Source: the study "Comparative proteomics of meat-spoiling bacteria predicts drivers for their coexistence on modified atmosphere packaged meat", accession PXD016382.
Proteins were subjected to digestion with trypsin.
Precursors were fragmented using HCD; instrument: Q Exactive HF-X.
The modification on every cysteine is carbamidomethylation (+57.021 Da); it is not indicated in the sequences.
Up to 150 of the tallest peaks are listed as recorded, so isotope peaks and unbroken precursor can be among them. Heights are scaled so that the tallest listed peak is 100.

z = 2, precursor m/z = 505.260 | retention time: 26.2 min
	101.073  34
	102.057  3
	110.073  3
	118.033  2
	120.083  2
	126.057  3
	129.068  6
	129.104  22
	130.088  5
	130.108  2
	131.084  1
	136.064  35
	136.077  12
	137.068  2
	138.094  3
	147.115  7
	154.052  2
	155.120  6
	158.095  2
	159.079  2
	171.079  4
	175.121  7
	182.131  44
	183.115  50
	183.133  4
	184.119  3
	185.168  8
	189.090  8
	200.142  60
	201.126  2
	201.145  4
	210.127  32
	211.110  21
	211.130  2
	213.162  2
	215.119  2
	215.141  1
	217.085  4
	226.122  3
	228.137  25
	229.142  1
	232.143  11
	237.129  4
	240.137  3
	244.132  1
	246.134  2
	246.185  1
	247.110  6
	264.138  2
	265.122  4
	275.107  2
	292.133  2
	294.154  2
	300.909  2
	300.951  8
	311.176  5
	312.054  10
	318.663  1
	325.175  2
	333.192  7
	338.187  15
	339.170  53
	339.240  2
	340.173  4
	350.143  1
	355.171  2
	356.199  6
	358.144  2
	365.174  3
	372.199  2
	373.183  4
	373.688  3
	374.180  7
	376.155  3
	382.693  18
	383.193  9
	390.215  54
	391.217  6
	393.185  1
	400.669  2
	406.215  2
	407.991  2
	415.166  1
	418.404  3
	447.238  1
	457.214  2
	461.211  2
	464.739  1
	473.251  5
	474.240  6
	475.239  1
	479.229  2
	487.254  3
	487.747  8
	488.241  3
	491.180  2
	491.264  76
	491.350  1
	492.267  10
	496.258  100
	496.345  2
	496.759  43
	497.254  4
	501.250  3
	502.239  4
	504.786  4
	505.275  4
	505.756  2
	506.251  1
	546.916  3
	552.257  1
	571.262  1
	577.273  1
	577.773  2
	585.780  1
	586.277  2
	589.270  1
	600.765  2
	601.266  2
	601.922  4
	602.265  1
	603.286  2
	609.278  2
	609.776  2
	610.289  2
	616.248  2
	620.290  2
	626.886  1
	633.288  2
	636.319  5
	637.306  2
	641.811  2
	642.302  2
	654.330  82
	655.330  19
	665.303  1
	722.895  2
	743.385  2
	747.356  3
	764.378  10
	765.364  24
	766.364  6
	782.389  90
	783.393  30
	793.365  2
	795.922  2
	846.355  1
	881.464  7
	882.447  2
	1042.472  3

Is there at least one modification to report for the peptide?
The answer is no.

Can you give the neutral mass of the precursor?
The expression (m/z − 1.00728) × 2 evaluates to 1008.505 Da.

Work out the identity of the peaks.
a(1) = 101.073, internal-TG-CO = 131.084, Y immonium = 136.077, y(1)-NH3 = 158.095, internal-TG = 159.079, y(1) = 175.121, a(2) = 200.142, a(2)+i = 201.145, b(2)-H2O = 210.127, b(2)-NH3 = 211.110, b(2)-H2O+i = 211.130, y(2)-NH3 = 215.119, b(2) = 228.137, b(2)+i = 229.142, y(2) = 232.143, y(5)-H2O^2 = 237.129, y(5)^2 = 246.134, internal-YT-H2O = 247.110, internal-QY-CO = 264.138, internal-YT = 265.122, internal-QY = 292.133, y(6)-H2O^2 = 318.663, y(3) = 333.192, b(3)-H2O = 338.187, b(3)-NH3 = 339.170, b(3)-NH3+i = 340.173, b(3) = 356.199, y(7)-H2O^2 = 382.693, y(7)-H2O^2+i = 383.193, y(4) = 390.215, y(4)+i = 391.217, y(5)-H2O = 473.251, y(5)-NH3 = 474.240, y(5)-NH3+i = 475.239, y(5) = 491.264, y(5)+i = 492.267, parent-H2O^2 = 496.258, parent-H2O^2+i = 496.759, b(4)-H2O = 501.250, b(4)-NH3 = 502.239, b(5)-NH3 = 603.286, y(6)-H2O = 636.319, y(6)-NH3 = 637.306, y(6) = 654.330, y(6)+i = 655.330, y(7)-H2O = 764.378, y(7)-NH3 = 765.364, y(7)-NH3+i = 766.364, y(7) = 782.389, y(7)+i = 783.393, y(8) = 881.464

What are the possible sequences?
QVQYTGTGR 99%

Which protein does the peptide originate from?
Small ribosomal subunit protein uS9 (rpsI, A0AAW9JXT7, Carnobacterium maltaromaticum), residues 3 to 11.

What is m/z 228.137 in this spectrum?
Identity of m/z 228.137: b(2) - the first 2 residues (QV), charge 1+.